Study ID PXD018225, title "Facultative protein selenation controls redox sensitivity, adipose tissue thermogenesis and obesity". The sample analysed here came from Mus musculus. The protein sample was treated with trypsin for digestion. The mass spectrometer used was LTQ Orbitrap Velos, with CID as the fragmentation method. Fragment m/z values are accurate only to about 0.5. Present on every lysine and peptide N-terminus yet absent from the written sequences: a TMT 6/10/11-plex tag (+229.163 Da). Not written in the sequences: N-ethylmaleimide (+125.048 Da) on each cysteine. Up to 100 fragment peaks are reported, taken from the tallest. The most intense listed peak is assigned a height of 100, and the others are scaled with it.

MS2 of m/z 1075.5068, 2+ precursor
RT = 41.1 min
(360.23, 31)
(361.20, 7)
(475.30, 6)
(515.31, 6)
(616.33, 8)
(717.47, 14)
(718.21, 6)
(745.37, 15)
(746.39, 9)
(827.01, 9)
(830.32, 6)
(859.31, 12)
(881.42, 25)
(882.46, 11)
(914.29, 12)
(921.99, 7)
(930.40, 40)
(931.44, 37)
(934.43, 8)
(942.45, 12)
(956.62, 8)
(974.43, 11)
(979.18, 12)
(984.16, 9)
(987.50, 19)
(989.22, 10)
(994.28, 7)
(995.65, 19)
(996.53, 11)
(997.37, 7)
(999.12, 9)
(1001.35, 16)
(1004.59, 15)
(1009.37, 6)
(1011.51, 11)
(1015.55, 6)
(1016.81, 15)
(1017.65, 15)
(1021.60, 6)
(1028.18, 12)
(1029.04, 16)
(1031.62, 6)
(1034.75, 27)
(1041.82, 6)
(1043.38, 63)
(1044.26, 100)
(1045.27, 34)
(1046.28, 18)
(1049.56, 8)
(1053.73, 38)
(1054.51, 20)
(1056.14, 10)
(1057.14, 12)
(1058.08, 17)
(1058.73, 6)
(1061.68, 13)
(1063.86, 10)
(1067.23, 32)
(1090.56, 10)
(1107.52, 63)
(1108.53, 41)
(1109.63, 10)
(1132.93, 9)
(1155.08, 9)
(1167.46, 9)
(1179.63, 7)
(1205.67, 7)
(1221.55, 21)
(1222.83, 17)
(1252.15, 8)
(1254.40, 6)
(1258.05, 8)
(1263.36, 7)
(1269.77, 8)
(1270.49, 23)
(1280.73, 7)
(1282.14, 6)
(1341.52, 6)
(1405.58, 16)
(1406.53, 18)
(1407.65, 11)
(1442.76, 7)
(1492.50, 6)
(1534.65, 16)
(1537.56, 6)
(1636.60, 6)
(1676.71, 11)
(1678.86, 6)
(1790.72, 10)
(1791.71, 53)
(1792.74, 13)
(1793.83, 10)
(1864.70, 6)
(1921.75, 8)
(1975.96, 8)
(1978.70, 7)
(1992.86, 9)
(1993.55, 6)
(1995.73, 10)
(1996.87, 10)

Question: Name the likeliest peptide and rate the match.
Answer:
1. GCTEGQLPEATFSDGQR, confident

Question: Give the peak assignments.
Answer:
| m/z | ion |
|---|---|
| 360.23 | y3 |
| 475.30 | y4 |
| 881.42 | y8 |
| 1107.52 | y10 |
| 1405.58 | y13 |
| 1534.65 | y14 |
| 515.31 | b2 |
| 616.33 | b3 |
| 745.37 | b4 |
| 930.40 | b6 |
| 1043.38 | b7 |
| 1790.72 | b14 |
| 1975.96 | b16 |
| 1090.56 | y10-NH3 |
| 1015.55 | a7 |
| 361.20 | y3 13C |
| 746.39 | b4 13C |
| 882.46 | y8 13C |
| 1108.53 | y10 13C |

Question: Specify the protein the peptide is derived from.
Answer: WD repeat-containing protein 81 (Wdr81, Q5ND34), residues 1442 to 1458.